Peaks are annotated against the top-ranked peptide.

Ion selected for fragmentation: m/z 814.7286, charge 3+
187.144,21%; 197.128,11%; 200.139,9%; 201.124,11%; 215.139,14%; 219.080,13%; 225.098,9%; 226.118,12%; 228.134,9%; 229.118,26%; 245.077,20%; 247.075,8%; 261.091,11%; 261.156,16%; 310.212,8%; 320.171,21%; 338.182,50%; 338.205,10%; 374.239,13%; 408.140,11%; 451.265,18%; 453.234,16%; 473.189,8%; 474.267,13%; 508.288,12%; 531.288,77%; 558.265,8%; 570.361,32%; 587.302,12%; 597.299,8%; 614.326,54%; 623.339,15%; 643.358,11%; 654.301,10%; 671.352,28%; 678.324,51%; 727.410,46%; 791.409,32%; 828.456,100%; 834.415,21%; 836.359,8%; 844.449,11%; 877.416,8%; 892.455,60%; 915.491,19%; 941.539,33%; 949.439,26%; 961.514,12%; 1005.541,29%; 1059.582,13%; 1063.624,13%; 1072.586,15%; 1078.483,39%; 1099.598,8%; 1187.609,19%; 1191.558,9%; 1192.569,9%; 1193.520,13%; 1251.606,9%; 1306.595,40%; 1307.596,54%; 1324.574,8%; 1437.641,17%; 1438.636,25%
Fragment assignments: 474.267 = y4 | 531.288 = y5 | 678.324 = y6 | 791.409 = y7 | 892.455 = y8 | 1005.541 = y9 | 1251.606 = y11 | 201.124 = b2 | 338.182 = b3 | 451.265 = b4 | 508.288 = b5 | 671.352 = b6 | 834.415 = b7 | 949.439 = b8 | 1078.483 = b9 | 1191.558 = b10 | 1306.595 = b11 | 1437.641 = b12 | 614.326 = y6-CH4SO | 727.410 = y7-CH4SO | 828.456 = y8-CH4SO | 941.539 = y9-CH4SO | 1072.586 = y10-CH4SO | 1187.609 = y11-CH4SO | 877.416 = y15-H2O²⁺ | 320.171 = b3-H2O | 643.358 = a6 | 187.144 = internal LT-CO | 197.128 = internal LT-H2O | 215.139 = internal LT | 219.080 = internal DM-CO | 225.098 = internal SH | 228.134 = internal GGL | 229.118 = internal LD | 245.077 = internal DE | 247.075 = internal DM | 408.140 = internal YDE | 473.189 = internal DELD | 1192.569 = b10 isotope | 1307.596 = b11 isotope | 1438.636 = b12 isotope
Peptide matches:
1. ISHLGYYDELDMLTLM[+15.9949]GGLER (almost certain)
Modifications: oxidation on M16
Calculated monoisotopic mass: 2441.1607 Da
Intensity explained: 79%
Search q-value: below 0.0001
Neutral mass: 2441.164 Da
Order not fixed by the main ion series: I1-S2, G18-R21

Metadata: The biological source of the sample is Chlorobaculum tepidum TLS. Conditions of this sample: material: whole cell lysate; time: 40 hours post incubation. Cleavage enzyme: trypsin. How were the ions fragmented? By HCD.